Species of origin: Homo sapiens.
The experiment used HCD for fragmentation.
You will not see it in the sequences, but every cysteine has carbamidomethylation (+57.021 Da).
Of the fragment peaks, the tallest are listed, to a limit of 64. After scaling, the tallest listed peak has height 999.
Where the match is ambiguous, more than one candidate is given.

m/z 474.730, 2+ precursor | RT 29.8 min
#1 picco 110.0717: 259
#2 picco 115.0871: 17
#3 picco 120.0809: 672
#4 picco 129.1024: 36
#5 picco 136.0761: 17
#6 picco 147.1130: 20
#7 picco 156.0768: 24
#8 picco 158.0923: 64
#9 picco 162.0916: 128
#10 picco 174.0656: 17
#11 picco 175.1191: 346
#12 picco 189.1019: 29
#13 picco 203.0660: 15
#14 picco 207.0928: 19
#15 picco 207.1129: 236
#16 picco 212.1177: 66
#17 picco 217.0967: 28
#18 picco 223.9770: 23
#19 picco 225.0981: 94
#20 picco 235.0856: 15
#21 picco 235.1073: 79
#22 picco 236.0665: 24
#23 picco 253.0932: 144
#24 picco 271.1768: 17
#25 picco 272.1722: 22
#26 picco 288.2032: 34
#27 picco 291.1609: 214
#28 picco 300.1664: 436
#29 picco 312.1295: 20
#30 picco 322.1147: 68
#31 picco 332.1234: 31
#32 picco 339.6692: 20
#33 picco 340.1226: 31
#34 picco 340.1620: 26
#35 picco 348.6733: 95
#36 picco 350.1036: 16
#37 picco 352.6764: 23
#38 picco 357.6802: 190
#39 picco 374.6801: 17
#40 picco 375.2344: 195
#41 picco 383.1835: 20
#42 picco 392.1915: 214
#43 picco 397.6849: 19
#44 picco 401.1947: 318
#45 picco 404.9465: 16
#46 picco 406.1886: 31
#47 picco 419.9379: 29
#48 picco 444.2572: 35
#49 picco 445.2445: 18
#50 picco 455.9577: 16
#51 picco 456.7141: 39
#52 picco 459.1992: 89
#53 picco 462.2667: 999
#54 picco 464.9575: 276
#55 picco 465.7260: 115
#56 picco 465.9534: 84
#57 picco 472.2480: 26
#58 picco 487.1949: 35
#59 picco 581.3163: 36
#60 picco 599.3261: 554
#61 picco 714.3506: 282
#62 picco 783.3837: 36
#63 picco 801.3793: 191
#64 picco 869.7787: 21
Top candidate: FSDHSSLR
Confidence in the match: 0.99
Elemental formula: C40H61N13O14 | Monoisotopic mass: 947.4461 Da | Share of listed intensity explained: 84% | Bonds covered: 7 of 7 | From protein: Zinc finger protein 317 (ZNF317, Q96PQ6) | Species: Homo sapiens | Measured neutral mass: 947.445 Da
Ion assignments:
- 462.2667: y4
- 120.0809: imm. F
- 599.3261: y5
- 300.1664: y5^2+
- 175.1191: y1
- 401.1947: y7^2+
- 714.3506: y6
- 110.0717: imm. H
- 207.1129: a2
- 392.1915: y7-H2O^2+
- 291.1609: y5-H2O^2+
- 375.2344: y3
- 801.3793: y7
- 357.6802: y6^2+
- 253.0932: int. DH
- 465.7260: precursor-H2O^2+
- 348.6733: y6-H2O^2+
- 225.0981: int. HS
- 459.1992: a4
- 235.1073: b2
- 322.1147: int. SDH-H2O
- 158.0923: y1-NH3
- 581.3163: y5-H2O
- 487.1949: b4
- 444.2572: y4-H2O
- 288.2032: y2
- 332.1234: b3-H2O
- 340.1226: int. SDH
- 217.0967: b2-H2O
- 312.1295: int. HSS
- 445.2445: y4-NH3
- 271.1768: y2-NH3
- 203.0660: int. SD